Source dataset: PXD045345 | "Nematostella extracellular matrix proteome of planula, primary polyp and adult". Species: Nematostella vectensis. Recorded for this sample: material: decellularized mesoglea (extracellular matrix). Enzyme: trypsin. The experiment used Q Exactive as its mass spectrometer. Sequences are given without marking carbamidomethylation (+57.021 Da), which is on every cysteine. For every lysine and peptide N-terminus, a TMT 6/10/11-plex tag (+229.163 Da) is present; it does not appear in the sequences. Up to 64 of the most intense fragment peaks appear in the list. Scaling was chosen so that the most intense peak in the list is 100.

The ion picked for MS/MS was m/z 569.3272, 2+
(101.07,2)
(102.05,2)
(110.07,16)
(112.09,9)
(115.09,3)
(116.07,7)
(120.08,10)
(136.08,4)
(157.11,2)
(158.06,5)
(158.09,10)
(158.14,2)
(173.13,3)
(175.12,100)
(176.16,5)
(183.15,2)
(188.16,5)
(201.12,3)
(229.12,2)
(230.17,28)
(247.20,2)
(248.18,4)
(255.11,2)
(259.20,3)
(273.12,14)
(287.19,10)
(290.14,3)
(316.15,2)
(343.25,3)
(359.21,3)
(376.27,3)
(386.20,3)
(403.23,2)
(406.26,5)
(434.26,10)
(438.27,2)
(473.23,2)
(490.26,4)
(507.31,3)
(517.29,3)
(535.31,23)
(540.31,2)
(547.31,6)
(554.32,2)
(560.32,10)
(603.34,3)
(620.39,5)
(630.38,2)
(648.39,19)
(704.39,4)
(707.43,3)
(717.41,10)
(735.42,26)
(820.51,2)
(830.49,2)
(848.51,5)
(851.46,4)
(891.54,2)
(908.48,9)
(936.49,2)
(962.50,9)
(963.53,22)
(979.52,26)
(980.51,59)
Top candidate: GFTLSLDR (0.99)
Chemical formula: C48[13C]4H85N12[15N]O15; Mass error: +0.5 ppm; Explained intensity: 67%; Backbone bonds with an ion: 7 of 7; Organism: Nematostella vectensis
Annotated peaks:
112.09  imm. R-NH3
120.08  imm. F
157.11  y1-H2O
158.09  y1-NH3
173.13  int. LS-CO
175.12  y1
201.12  int. LS
229.12  int. LD
230.17  intact tag
259.20  a1
273.12  y2-NH3
287.19  b1
290.14  y2
316.15  int. SLD
386.20  y3-NH3
403.23  y3
406.26  a2
434.26  b2
473.23  y4-NH3
490.26  y4
507.31  a3
517.29  b3-H2O
535.31  b3
560.32  parent-H2O++
603.34  y5
620.39  a4
630.38  b4-H2O
648.39  b4
704.39  y6
707.43  a5
717.41  b5-H2O
735.42  b5
820.51  a6
830.49  b6-H2O
848.51  b6
851.46  y7
963.53  b7